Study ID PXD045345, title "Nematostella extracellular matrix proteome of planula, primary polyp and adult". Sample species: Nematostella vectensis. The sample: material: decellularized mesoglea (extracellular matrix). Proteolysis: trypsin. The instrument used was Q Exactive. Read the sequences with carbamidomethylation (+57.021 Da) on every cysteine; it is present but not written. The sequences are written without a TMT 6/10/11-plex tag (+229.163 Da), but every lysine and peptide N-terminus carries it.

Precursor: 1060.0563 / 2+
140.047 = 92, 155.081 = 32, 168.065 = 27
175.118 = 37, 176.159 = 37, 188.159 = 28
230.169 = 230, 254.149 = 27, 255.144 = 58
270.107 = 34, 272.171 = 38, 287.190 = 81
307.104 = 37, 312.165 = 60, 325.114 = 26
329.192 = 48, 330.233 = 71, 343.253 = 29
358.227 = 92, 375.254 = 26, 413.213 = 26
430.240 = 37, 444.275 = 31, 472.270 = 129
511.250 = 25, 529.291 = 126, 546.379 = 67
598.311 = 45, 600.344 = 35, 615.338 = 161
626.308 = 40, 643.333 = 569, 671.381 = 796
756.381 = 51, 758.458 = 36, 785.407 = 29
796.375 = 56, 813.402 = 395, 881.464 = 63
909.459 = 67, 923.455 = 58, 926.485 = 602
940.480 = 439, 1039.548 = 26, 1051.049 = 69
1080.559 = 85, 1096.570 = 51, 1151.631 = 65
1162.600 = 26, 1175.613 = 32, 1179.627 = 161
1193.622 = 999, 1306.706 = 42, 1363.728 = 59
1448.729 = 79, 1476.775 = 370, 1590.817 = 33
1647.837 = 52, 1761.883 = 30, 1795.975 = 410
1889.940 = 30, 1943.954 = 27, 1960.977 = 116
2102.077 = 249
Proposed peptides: {"GANGNP[Oxidation]GIPGVPGDAGLTGPR": "90%"}
Elemental formula: C87[13C]4H148N27[15N]O30; Intensity explained: 83%; Bond coverage: 17 of 20; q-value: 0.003; Residues whose order the peaks leave open: P12-D14, G16-L17
Marked peaks:
155.081	internal PG
175.118	y1
230.169	intact tag
254.149	internal PGV
255.144	y2-NH3
270.107	internal PGD
272.171	y2
287.190	b1
312.165	y3-NH3
329.192	y3
330.233	a2
358.227	b2
413.213	y4-NH3
430.240	y4
444.275	a3
472.270	b3
511.250	internal PGDAGL
529.291	b4
600.344	y6
615.338	a5
626.308	b5-NH3
643.333	b5
671.381	y7
756.381	b6
785.407	a7
796.375	b7-NH3
813.402	b7
909.459	b8-NH3
923.455	y10-NH3
926.485	b8
940.480	y10
1039.548	y11
1051.049	parent-H2O++
1080.559	b10
1096.570	y12
1151.631	a11
1162.600	b11-NH3
1175.613	y13-H2O
1179.627	b11
1193.622	y13
1306.706	y14
1363.728	y15
1448.729	b14
1476.775	y16
1590.817	y17
1647.837	y18
1761.883	y19